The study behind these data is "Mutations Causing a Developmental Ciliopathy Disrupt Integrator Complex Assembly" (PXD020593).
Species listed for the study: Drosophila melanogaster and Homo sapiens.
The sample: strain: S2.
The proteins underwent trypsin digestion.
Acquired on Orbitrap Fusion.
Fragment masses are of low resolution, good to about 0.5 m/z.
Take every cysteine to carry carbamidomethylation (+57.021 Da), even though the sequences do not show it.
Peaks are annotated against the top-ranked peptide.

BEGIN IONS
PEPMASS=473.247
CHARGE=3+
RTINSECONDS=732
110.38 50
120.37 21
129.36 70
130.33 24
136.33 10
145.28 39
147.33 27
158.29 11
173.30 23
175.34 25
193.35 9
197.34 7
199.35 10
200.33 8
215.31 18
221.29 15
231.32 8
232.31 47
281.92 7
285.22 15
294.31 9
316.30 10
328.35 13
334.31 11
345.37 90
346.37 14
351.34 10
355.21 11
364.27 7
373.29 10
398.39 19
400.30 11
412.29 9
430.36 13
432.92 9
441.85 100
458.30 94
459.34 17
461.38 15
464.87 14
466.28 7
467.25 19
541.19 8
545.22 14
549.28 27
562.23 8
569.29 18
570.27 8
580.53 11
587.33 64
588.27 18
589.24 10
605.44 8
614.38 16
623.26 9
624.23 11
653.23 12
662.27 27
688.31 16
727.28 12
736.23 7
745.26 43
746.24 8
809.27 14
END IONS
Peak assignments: y_1 at 175.34, y_2 at 232.31, y_3 at 345.37, y_4 at 458.30, y_5 at 587.33, y_6 at 688.31, y_7 at 745.26, y_7++ at 373.29, y_11++ at 623.26, b_4 at 430.36, b_5 at 545.22, y_7-H2O++ at 364.27, b_4-H2O at 412.29, a_2 at 145.28, b_2 or y_3++ at 173.30, b_6-H2O++ or y_3-NH3 at 328.35, y_4 M+1 at 459.34, y_5 M+1 at 588.27, y_7 M+1 at 746.24
Suggested sequence: TAKEDQGTEILGR, 99%
Modified residues: none
Chemical formula: C58H100N18O23
Bonds covered: 10 of 12
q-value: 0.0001
Species: Drosophila melanogaster
Measured neutral mass: 1416.719 Da